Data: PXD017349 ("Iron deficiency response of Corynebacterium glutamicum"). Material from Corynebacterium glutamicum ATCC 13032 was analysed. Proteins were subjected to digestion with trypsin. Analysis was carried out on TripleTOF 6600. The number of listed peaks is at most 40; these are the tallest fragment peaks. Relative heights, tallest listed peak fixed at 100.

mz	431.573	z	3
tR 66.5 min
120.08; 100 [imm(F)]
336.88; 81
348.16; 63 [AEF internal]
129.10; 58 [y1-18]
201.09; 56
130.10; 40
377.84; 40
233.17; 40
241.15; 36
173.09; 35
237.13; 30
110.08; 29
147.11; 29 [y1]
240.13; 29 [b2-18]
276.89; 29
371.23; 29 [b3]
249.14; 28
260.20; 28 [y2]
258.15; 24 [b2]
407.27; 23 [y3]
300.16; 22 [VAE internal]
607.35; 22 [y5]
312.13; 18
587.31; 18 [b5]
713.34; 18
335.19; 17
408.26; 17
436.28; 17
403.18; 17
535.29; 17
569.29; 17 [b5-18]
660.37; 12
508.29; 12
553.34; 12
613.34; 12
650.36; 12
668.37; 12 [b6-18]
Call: EKITDVAEFLK, 99%
Monoisotopic mass: 1291.7024 Da
Matched intensity: 43%
Bonds covered: 7 of 10
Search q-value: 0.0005
Source protein: Uncharacterized protein (Cgl0151, Q8NU00)
Position in protein: 298-308
Order taken from the database: E1-K2, T4-D5, A7-E8